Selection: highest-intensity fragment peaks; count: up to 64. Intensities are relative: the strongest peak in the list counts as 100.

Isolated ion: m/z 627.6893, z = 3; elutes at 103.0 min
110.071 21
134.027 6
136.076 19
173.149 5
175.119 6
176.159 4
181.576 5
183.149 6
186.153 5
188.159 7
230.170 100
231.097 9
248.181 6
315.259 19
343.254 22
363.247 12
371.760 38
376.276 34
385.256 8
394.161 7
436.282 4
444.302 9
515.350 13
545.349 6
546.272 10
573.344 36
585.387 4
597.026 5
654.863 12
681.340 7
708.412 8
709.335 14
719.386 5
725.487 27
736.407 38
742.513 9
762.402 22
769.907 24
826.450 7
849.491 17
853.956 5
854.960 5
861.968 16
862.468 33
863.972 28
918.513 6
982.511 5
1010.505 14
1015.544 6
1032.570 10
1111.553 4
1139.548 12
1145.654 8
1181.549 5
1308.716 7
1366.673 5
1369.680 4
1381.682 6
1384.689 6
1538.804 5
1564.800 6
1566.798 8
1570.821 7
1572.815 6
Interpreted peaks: nothing assigned
Match: unassigned

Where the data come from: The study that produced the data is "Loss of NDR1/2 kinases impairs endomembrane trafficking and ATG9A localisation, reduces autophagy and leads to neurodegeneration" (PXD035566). Species sampled: Mus musculus. Experimental condition: strain: C57BL/6J background; material: hippocampus; time: postnatal day 20; extract: total proteome (phospho-enrichment flow-through), high-pH reversed-phase fraction; tmt mix: 5 control and 5 Ndr1/2 double knockout hippocampi; fraction: high-pH fraction 4. Digestion was done with trypsin. Which instrument and fragmentation? Orbitrap Eclipse and HCD.